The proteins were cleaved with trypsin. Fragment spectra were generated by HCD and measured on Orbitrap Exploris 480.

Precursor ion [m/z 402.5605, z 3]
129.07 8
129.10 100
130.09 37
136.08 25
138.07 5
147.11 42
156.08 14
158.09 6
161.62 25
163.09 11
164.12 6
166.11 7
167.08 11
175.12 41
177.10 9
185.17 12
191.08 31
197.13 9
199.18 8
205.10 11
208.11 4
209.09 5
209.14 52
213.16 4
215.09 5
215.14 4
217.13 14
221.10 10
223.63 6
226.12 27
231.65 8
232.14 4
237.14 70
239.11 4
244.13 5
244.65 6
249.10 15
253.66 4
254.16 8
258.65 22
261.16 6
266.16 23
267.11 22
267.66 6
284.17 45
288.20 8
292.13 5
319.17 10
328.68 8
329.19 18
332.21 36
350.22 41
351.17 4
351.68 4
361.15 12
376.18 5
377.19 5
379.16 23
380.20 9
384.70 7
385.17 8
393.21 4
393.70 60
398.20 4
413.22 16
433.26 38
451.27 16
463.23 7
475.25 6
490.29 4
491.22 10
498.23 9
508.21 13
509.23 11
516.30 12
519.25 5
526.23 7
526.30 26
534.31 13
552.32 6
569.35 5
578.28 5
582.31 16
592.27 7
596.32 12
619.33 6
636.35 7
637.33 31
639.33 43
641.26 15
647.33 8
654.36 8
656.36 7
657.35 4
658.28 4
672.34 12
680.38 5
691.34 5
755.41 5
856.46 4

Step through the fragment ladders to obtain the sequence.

The uncharged mass of the precursor at m/z 402.5605 (3+) is 1204.660 Da.

Starting from water plus a proton (19.018), the y series reads from the C-terminus:
y1 147.11: +128.09 = K
y2 284.17: +137.06 = H
y3 413.22: +129.05 = E
y4 526.30: +113.08 = L/I
y5 654.36: +128.06 = Q
y6 755.41: +101.05 = T
y7 856.46: +101.05 = T
Between the last y ion and the whole peptide (MH+): 349.21 = residues not identified by this step

Start at 1.007 (a proton) and follow the b series from the N-terminus:
b2 237.14: +236.13 = a gap (could be H + V, in either order)
b3 350.22: +113.08 = L/I
b4 451.27: +101.05 = T
b5 552.32: +101.05 = T
b6 680.38: +128.06 = Q

What the steps support is <gap 236.13>LTTQLEHK; they leave the rest open. L = Leu or Ile.

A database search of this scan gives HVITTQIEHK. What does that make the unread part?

The gap of 236.13 is HV, calculated 236.127.
Calculated mass 1204.656 Da; observed 1204.660 Da.

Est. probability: 99%
Identified fragments:
ion	m/z
y1-H2O	129.10
b2	237.14
a2	209.14
y2	284.17
y1	147.11
b3	350.22
b4-H2O	433.26
y1-NH3	130.09
b3-H2O	332.21
y5-NH3	637.33
y4	526.30
y2-H2O	266.16
y3	413.22
b4	451.27
b4-H2O 2+	217.13
b5-H2O	534.31
y5-NH3 2+	319.17
y5	654.36
y5-H2O	636.35
b5	552.32
b5-H2O 2+	267.66
y6	755.41
b6	680.38
y7	856.46